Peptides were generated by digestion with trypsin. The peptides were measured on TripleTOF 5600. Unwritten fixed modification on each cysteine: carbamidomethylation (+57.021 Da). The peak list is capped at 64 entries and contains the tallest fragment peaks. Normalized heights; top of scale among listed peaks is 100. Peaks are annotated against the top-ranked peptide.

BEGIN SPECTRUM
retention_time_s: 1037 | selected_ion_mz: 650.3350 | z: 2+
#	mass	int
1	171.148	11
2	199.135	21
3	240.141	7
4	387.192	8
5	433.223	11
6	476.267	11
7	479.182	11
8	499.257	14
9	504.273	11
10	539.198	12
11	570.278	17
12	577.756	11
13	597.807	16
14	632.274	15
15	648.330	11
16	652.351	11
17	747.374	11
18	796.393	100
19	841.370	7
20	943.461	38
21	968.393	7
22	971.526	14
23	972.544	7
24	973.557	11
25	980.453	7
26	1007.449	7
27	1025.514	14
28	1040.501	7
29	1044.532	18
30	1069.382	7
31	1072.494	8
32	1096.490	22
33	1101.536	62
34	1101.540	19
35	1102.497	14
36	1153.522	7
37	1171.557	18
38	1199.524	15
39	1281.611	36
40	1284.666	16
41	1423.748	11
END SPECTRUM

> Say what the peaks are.
y7 (796.393), y10 (1101.536), y8 (943.461), y9 (1044.532), y5 (570.278), y4 (499.257), b10 (1025.514), a2 (171.148), b5 (504.273), b11 (1153.522)

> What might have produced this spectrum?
{"VVGTFPEASHQK": 0.99}